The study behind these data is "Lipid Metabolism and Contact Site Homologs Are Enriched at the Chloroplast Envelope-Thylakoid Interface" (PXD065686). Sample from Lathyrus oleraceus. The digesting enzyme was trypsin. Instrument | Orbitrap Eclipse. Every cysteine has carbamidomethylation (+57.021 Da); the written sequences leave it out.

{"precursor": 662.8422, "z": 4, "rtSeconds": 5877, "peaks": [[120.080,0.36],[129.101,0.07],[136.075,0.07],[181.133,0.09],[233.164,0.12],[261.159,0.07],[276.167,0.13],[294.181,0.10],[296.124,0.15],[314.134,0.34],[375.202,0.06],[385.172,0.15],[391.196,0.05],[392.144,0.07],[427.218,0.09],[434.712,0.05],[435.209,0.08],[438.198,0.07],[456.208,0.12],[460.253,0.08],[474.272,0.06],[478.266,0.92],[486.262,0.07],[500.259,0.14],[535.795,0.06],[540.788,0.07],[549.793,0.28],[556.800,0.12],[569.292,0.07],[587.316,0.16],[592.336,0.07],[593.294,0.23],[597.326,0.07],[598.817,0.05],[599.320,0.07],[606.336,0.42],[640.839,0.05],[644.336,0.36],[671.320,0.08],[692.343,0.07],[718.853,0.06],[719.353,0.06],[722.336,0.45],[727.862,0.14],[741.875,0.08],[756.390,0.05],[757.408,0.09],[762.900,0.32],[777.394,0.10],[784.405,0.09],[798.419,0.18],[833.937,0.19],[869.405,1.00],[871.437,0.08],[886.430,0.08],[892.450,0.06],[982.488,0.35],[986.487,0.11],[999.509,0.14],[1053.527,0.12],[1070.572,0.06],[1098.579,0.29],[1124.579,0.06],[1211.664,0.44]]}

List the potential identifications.
EKRDEDLLVLPTDAALFEDPSFK (prob. 0.98)

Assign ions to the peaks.
  294.181 y2
  478.266 y4
  593.294 y5
  722.336 y6
  869.405 y7
  435.209 y7 2+
  982.488 y8
  1053.527 y9
  719.353 y13 2+
  886.430 b7
  999.509 b8
  500.259 b8 2+
  1098.579 b9
  549.793 b9 2+
  1211.664 b10
  606.336 b10 2+
  762.900 b13 2+
  798.419 b14 2+
  833.937 b15 2+
  129.101 y1-H2O
  460.253 y4-H2O
  434.712 b7-H2O 2+
  540.788 b9-H2O 2+
  597.326 b10-H2O 2+
  233.164 LF-CO internal
  261.159 LF internal
  296.124 PTD-H2O internal
  314.134 PTD internal
  385.172 PTDA internal
  392.144 FED internal
  427.218 LPTD internal
  456.208 PTDAA internal
  569.292 PTDAAL internal
  120.080 F immonium

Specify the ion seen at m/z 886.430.
You are looking at b7 at m/z 886.430, which corresponds to the first 7 residues (EKRDEDL), charge 1+.